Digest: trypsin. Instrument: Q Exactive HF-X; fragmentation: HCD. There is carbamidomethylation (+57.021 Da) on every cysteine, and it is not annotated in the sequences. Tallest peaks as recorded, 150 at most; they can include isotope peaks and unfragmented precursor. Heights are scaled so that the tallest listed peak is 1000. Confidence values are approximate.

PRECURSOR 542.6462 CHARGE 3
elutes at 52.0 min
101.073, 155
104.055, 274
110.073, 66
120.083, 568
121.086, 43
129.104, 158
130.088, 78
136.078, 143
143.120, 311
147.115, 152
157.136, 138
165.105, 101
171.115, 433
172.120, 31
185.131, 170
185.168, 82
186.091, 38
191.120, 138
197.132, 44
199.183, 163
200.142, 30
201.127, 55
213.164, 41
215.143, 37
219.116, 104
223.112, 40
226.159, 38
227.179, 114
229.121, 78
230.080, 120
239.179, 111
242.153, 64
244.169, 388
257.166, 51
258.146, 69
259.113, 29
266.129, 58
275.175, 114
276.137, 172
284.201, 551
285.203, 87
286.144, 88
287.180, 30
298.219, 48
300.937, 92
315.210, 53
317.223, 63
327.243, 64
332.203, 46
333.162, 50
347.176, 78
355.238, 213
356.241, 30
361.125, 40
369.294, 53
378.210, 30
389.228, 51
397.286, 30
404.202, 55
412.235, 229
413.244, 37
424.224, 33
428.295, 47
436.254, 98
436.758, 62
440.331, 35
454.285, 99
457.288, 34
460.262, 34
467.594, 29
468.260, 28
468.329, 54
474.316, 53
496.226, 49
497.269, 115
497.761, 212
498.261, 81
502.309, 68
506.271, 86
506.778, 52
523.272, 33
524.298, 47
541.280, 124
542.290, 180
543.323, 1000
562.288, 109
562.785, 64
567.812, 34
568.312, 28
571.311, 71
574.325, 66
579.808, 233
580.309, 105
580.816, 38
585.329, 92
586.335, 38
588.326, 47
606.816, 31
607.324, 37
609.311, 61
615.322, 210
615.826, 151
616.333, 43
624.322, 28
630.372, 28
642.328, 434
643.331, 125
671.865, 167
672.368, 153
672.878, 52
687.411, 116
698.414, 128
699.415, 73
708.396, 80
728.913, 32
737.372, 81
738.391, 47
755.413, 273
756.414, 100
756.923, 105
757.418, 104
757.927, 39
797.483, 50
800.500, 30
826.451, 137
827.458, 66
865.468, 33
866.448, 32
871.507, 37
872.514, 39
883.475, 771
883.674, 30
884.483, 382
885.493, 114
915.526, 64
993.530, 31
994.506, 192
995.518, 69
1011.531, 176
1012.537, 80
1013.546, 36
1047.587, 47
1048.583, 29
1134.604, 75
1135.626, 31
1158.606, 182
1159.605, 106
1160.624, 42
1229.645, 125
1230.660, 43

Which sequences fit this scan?
IGILAFQGAITEHQK
Reliability: 99%

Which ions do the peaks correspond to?
immonium Q = 101.073; immonium H = 110.073; immonium F = 120.083; immonium F iso1 = 121.086; y1-H2O+ = 129.104; y1-NH3+ = 130.088; a2+ = 143.120; y1+ = 147.115; internal-LA-CO = 157.136; b2+ = 171.115; b2+ iso1 = 172.120; internal-LA = 185.131; internal-QG = 186.091; internal-AF-CO = 191.120; internal-IT-H2O = 197.132; internal-IL-CO = 199.183; internal-IT = 215.143; internal-AF = 219.116; internal-IL = 227.179; internal-GAI = 242.153; y2-H2O+ = 257.166; y2-NH3+ = 258.146; internal-HQ = 266.129; y2+ = 275.175; internal-FQ = 276.137; b3+ = 284.201; b3+ iso1 = 285.203; internal-ILA = 298.219; internal-LAF = 332.203; internal-FQG = 333.162; internal-AFQ = 347.176; internal-GILA = 355.238; internal-GILA iso1 = 356.241; a4+ = 369.294; y6++ = 378.210; b4+ = 397.286; y3+ = 412.235; a5+ = 440.331; internal-LAFQ = 460.262; b5+ = 468.329; y9-H2O++ = 497.269; y9-NH3++ = 497.761; y9-NH3++ iso1 = 498.261; y9++ = 506.271; y4-H2O+ = 523.272; y10++ = 579.808; y10++ iso1 = 580.309; y11-NH3++ = 606.816; y11++ = 615.322; y11++ iso1 = 615.826; y11++ iso2 = 616.333; y5-H2O+ = 624.322; y5+ = 642.328; y5+ iso1 = 643.331; y12++ = 671.865; y12++ iso1 = 672.368; y6-NH3+ = 738.391; y6+ = 755.413; y6+ iso1 = 756.414; y14++ = 756.923; y14++ iso1 = 757.418; y7+ = 826.451; y7+ iso1 = 827.458; y8-H2O+ = 865.468; y8-NH3+ = 866.448; b9+ = 871.507; b9+ iso1 = 872.514; y8+ = 883.475; y8+ iso1 = 884.483; y8+ iso2 = 885.493; y9-H2O+ = 993.530; y9-NH3+ = 994.506; y9-NH3+ iso1 = 995.518; y9+ = 1011.531; y9+ iso1 = 1012.537; y9+ iso2 = 1013.546; y10+ = 1158.606; y10+ iso1 = 1159.605; y11+ = 1229.645